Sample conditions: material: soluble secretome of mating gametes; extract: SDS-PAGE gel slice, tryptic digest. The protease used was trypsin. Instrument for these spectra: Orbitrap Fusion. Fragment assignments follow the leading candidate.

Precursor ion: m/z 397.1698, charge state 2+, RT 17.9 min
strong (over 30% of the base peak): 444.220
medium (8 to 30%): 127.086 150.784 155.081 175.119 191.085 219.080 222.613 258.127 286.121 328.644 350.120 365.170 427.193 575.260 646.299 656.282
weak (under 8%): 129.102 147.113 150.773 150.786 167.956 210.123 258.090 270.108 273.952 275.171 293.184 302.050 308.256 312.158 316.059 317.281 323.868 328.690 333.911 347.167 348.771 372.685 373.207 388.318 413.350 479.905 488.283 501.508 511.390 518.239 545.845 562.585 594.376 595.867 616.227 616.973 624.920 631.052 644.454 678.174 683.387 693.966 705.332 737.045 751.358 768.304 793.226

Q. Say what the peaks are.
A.
- 175.12: y1
- 347.17: y3
- 444.22: y4
- 222.61: y4++
- 575.26: y5
- 646.30: y6
- 219.08: b2
- 350.12: b3
- 427.19: y4-NH3
- 155.08: b2-CH4SO
- 286.12: b3-CH4SO
- 191.09: a2
- 365.17: prec-CH4SO++
- 270.11: int(PGD)

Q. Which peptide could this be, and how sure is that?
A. M(+15.99)AMPGDR
Assignment confidence: high
Alternatives: nothing close